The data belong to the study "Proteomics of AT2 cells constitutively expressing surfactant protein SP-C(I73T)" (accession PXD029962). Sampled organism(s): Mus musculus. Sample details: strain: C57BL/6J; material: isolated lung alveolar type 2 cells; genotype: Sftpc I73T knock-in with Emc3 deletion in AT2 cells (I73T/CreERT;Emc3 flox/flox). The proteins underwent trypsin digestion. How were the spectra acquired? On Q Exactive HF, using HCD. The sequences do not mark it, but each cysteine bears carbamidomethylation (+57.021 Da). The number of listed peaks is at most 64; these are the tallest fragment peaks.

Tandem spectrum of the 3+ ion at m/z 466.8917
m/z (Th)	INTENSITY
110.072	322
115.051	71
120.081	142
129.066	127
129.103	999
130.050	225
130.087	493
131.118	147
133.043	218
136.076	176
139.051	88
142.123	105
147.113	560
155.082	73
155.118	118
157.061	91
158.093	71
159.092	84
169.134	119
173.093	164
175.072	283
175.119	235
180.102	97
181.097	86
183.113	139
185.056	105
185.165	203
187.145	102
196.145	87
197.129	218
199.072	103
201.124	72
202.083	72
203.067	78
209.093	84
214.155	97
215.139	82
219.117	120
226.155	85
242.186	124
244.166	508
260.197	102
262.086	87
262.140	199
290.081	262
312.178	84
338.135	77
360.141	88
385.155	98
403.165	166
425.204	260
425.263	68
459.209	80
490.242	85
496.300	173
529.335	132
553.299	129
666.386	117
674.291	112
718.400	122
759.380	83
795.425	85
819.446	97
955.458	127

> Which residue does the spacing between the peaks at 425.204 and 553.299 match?
Spacing 128.095 -> lysine (K), residue mass 128.095.

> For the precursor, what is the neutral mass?
Result 1397.653 Da; calc: (m/z − 1.00728) × 3.

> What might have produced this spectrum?
DSQICELKYDK
ID confidence: 99%
Other candidates: none in contention

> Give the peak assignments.
- y1, 147.113
- y2, 262.140
- y3, 425.204
- y4, 553.299
- y5, 666.386
- y6, 795.425
- y7, 955.458
- b2, 203.067
- y1-H2O, 129.103
- y1-NH3, 130.087
- b2-H2O, 185.056
- a2, 175.072
- ICE-H2O internal, 385.155
- ICE internal, 403.165
- imm C(cam), 133.043
- imm Y, 136.076

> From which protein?
Mesencephalic astrocyte-derived neurotrophic factor (Manf, Q9CXI5), residues 110 to 120.

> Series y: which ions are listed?
y1, y2, y3, y4, y5, y6 and y7.

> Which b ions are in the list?
b2.